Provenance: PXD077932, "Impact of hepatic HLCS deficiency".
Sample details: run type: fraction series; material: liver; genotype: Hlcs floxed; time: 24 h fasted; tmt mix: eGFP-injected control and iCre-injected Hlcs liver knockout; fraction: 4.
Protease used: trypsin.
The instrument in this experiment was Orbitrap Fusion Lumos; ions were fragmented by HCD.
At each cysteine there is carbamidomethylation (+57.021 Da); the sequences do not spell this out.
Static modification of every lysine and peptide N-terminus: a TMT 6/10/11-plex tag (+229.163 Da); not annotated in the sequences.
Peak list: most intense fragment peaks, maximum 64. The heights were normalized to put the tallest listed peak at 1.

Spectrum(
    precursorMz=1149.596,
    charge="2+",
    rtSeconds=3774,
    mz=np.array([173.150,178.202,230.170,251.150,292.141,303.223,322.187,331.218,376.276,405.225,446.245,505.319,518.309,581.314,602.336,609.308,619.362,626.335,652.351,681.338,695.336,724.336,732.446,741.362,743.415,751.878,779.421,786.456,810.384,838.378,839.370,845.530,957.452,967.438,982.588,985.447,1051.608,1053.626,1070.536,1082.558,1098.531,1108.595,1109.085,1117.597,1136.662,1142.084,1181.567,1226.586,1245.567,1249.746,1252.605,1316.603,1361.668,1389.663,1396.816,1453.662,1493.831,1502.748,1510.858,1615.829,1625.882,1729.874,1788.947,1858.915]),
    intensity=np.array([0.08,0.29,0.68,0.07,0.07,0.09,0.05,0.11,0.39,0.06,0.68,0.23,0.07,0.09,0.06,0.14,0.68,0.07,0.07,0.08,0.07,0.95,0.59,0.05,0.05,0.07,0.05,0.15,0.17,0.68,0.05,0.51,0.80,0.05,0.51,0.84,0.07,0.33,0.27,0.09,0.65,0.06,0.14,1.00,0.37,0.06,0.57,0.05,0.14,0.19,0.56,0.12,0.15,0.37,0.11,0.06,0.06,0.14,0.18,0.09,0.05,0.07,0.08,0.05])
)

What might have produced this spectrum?
TDYDNFLM[Oxidation]AHLINEK (99%)

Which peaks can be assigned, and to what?
376.28 [y1]; 505.32 [y2]; 619.36 [y3]; 732.45 [y4]; 845.53 [y5]; 982.59 [y6]; 1053.63 [y7]; 331.22 [b1]; 446.25 [b2]; 609.31 [b3]; 724.34 [b4]; 838.38 [b5]; 985.45 [b6]; 1098.53 [b7]; 1245.57 [b8]; 1316.60 [b9]; 1453.66 [b10]; 602.34 [y3-NH3]; 518.31 [y7-H2O++]; 1136.66 [y8-CH4SO]; 1249.75 [y9-CH4SO]; 1396.82 [y10-CH4SO]; 1510.86 [y11-CH4SO]; 779.42 [y11-NH3++]; 1625.88 [y12-CH4SO]; 1788.95 [y13-CH4SO]; 967.44 [b6-H2O]; 1181.57 [b8-CH4SO]; 1252.61 [b9-CH4SO]; 1389.66 [b10-CH4SO]; 1502.75 [b11-CH4SO]; 1615.83 [b12-CH4SO]; 1729.87 [b13-CH4SO]; 1858.92 [b14-CH4SO]; 303.22 [a1]; 581.31 [a3]; 810.38 [a5]; 957.45 [a6]; 1070.54 [a7]; 1117.60 [precursor-CH4SO++]; 251.15 [int(HL)]; 322.19 [int(AHL)]; 230.17 [whole tag]